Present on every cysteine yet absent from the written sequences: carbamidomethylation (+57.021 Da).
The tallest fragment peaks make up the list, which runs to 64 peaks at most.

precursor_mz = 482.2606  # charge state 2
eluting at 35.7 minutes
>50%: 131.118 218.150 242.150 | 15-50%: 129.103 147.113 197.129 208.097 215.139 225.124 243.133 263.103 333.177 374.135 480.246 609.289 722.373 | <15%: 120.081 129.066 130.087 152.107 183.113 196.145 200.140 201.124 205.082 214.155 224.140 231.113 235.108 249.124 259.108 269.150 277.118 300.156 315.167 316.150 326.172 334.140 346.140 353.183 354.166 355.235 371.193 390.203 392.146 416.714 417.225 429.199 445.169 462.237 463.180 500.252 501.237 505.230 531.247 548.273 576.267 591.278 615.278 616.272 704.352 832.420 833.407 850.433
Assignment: LQLEFDAK
Reliability: firm, 99%
Mods: none
Chemical formula: C44H70N10O14
Monoisotopic mass: 962.5073 Da
Error: -0.7 ppm
Matched intensity: 77%
Bonds covered: 7 of 7
Observed mass: 962.507 Da
Identified fragments: 120.081: imm(F), 129.103: y1-H2O, 130.087: y1-NH3, 147.113: y1, 200.140: y2-H2O, 201.124: y2-NH3, 214.155: a2, 215.139: internal LE-CO, 218.150: y2, 224.140: b2-H2O, 225.124: b2-NH3, 235.108: internal FD-CO, 242.150: b2, 243.133: internal LE, 249.124: internal EF-CO, 259.108: internal EF-H2O, 263.103: internal FD, 277.118: internal EF, 315.167: y3-H2O, 316.150: y3-NH3, 333.177: y3, 334.140: internal FDA, 353.183: internal QLE-H2O, 355.235: b3, 371.193: internal QLE, 374.135: internal EFD-H2O, 390.203: internal LEF, 392.146: internal EFD, 416.714: y7-H2O++, 462.237: y4-H2O, 463.180: internal EFDA, 480.246: y4, 505.230: internal LEFD, 591.278: y5-H2O, 609.289: y5, 722.373: y6, 832.420: y7-H2O, 833.407: y7-NH3, 850.433: y7

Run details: The sample: run type: standard. For these spectra the fragmentation method was HCD. These are synthetic peptides, not a digest.